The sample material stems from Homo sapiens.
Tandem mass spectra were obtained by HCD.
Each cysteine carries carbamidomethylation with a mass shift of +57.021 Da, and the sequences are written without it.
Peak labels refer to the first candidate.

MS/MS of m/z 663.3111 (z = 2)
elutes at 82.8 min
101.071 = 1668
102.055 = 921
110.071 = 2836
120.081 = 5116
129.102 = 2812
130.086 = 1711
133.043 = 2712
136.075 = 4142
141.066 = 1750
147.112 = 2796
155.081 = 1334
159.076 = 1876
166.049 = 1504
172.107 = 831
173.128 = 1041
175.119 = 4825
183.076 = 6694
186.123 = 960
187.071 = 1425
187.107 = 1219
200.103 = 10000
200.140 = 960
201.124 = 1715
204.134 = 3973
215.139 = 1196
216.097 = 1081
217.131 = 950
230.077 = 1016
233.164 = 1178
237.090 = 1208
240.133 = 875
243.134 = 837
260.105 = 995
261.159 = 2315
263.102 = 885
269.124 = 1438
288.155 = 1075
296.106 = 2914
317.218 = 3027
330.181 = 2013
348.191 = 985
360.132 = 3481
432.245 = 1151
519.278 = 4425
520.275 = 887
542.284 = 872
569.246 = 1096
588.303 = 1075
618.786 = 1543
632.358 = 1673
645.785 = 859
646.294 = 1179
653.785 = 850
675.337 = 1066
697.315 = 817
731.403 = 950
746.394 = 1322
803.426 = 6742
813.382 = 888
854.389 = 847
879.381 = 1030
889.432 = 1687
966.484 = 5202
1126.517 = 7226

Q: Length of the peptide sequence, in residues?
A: The peptide is 12 residues long.

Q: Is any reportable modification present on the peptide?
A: Modifications to report: none.

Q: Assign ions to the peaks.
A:
- imm. Q, 101.071
- y1-H2O, 129.102
- y1-NH3, 130.086
- imm. C(cam), 133.043
- imm. Y, 136.075
- y1, 147.112
- a2, 172.107
- int(IS-CO), 173.128
- b2-NH3, 183.076
- y2-H2O, 186.123
- y2-NH3, 187.107
- b2, 200.103
- int(IS), 201.124
- y2, 204.134
- y3, 317.218
- b3, 360.132
- y4, 432.245
- y5, 519.278
- y11-H2O++, 618.786
- y6, 632.358
- y7, 746.394
- y8, 803.426
- y9, 966.484
- y10, 1126.517

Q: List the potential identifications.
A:
1. AQCYGNISDLGK [99%]